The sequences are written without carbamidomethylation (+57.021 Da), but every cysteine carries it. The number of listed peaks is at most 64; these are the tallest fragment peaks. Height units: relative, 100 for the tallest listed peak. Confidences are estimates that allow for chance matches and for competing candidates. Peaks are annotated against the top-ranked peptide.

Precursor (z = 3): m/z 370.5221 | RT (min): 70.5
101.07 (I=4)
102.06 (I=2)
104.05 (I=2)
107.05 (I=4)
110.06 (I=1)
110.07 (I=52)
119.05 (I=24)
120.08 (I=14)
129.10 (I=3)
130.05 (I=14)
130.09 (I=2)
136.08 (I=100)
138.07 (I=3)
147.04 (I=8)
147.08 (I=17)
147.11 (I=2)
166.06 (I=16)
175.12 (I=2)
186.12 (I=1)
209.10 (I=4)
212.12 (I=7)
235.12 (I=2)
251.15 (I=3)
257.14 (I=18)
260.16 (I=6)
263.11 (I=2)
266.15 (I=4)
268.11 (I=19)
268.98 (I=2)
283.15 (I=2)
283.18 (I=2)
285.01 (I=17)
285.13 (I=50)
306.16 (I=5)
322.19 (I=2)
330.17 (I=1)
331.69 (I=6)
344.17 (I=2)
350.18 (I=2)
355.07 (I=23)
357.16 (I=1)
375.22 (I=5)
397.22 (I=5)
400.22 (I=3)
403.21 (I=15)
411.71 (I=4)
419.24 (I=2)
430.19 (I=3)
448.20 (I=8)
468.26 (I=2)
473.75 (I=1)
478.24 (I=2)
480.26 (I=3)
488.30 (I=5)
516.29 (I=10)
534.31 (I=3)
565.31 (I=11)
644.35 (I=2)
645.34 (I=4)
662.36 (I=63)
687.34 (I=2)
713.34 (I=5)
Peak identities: 147.08 = y1; 260.16 = y2; 397.22 = y3; 468.26 = y4; 565.31 = y5; 662.36 = y6; 331.69 = y6^2; 400.22 = y7^2; 473.75 = y8^2; 448.20 = b3; 713.34 = b6; 130.05 = y1-NH3; 645.34 = y6-NH3; 430.19 = b3-H2O; 283.15 = a2; 209.10 = internal AH; 235.12 = internal HP; 251.15 = internal HL; 257.14 = internal FH-CO; 266.15 = internal PPA; 285.13 = internal FH; 306.16 = internal PAH; 322.19 = internal AHL; 403.21 = internal HPPA; 419.24 = internal PAHL; 516.29 = internal PPAHL; 101.07 = Imm-Q; 110.07 = Imm-H; 120.08 = Imm-F; 136.08 = Imm-Y
First choice: YFHPPAHLQ [almost certain]
Modifications: none
Monoisotopic mass: 1108.5454 Da
Precursor error: -0.8 ppm
Explained intensity: 72%
Bond coverage: 8 of 8
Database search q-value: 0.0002
Cleavage: one end was not made by the enzyme

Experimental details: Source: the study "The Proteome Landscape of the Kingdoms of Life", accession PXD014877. Sample details: organism: Gallus gallus; fraction: high-pH fraction 7. Protease: trypsin. The measurements used Q Exactive as the mass spectrometer and HCD for fragmentation.